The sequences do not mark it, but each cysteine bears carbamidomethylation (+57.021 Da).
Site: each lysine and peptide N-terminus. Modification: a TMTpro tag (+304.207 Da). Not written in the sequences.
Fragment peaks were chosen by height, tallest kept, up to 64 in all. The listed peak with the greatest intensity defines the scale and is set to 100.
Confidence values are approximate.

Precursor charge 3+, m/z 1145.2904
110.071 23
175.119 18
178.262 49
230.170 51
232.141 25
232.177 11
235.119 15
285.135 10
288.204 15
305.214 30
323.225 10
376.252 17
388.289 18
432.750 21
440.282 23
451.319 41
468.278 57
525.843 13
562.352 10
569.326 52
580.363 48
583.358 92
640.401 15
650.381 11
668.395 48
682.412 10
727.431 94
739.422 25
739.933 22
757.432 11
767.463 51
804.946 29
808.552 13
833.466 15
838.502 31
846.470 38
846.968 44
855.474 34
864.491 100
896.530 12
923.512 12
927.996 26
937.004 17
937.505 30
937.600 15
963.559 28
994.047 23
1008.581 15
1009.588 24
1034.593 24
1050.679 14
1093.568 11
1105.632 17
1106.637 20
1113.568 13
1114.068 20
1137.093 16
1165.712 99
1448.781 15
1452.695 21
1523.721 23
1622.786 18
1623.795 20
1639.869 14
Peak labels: y1+ +K 451.319, y2+ +E 580.363, y3+ +F 727.431, y4+ +H 864.491, y4++ 432.750, y5+ +V 963.559, y6+ +A 1034.593, y7+ +A 1105.632, y10+ +TNQ 1448.781, b1+ +A 376.252, b2+ +K 808.552, b3+ +E 937.600, b4+ +L 1050.679, b4++ 525.843, b5+ +D 1165.712, b5++ 583.358, b7++ +PT 682.412, b8++ +N 739.422, b9++ +M 804.946, b10++ +T 855.474, b11++ +Y 937.004, y2-H2O+ 562.352, y4-H2O+ 846.470, b10-NH3++ 846.968, b11-H2O++ 927.996, int HF 285.135, Imm-H 110.071, tag ion 305.214, b11++ iso1 937.505, y7+ iso1 1106.637
Candidate: AKELDPTNMTYITNQAAVHFEK
How sure: 99%
Theoretical neutral mass: 3432.8533 Da
Share of listed intensity explained: 56%
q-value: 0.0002
Source protein: Stress-induced-phosphoprotein 1 (Stip1, Q60864)
Order not shown by the fragments: P6-T7, T13-Q15
Likely interfering peptide: YTVVAGGNMSTANLFVEGR (2+), giving y1+ 175.119, y2+ 232.141, b2+ 569.326, b3+ 668.395, b4+ 767.463, b5+ 838.502, y10+ 1093.568, y14+ 1452.695, y15+ 1523.721, y16+ 1622.786

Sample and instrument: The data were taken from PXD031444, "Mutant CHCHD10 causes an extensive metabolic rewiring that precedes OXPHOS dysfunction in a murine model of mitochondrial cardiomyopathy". The biological material was derived from Mus musculus. Recorded for this sample: material: heart. The proteins had been digested by trypsin. Instrument: Orbitrap Fusion Lumos, HCD.